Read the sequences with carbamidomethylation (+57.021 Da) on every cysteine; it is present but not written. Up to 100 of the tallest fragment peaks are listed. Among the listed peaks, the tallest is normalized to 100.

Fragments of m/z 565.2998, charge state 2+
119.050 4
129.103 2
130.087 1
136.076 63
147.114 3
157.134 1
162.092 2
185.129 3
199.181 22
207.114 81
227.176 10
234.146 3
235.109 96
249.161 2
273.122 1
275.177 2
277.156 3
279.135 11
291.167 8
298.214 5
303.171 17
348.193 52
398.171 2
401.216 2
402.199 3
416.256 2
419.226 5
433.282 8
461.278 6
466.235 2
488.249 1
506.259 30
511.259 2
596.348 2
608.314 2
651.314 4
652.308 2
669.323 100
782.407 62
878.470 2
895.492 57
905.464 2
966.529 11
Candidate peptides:
1. YALLYSQGSK	confident, 99%
Modified residues: none
Formula: C52H80N12O16
Calculated mass: 1128.5815 Da
Cleavages seen: 9 of 9
Labelled peaks:
| m/z | ion |
|---|---|
| 669.323 | y6 |
| 235.109 | b2 |
| 207.114 | a2 |
| 136.076 | imm Y |
| 782.407 | y7 |
| 895.492 | y8 |
| 348.193 | b3 |
| 506.259 | y5 |
| 199.181 | internal LL-CO |
| 966.529 | y9 |
| 227.176 | internal LL |
| 291.167 | y3 |
| 433.282 | a4 |
| 461.278 | b4 |
| 419.226 | y4 |
| 298.214 | internal ALL |
| 651.314 | y6-H2O |
| 402.199 | y4-NH3 |
| 277.156 | internal LY |
| 147.114 | y1 |
| 234.146 | y2 |
| 185.129 | internal AL |
| 129.103 | y1-H2O |
| 401.216 | y4-H2O |
| 878.470 | y8-NH3 |
| 249.161 | internal LY-CO |
| 130.087 | y1-NH3 |
| 157.134 | internal AL-CO |
| 488.249 | y5-H2O |
| 273.122 | internal SQG |

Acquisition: The sample was taken from Homo sapiens. Dissociation method: HCD.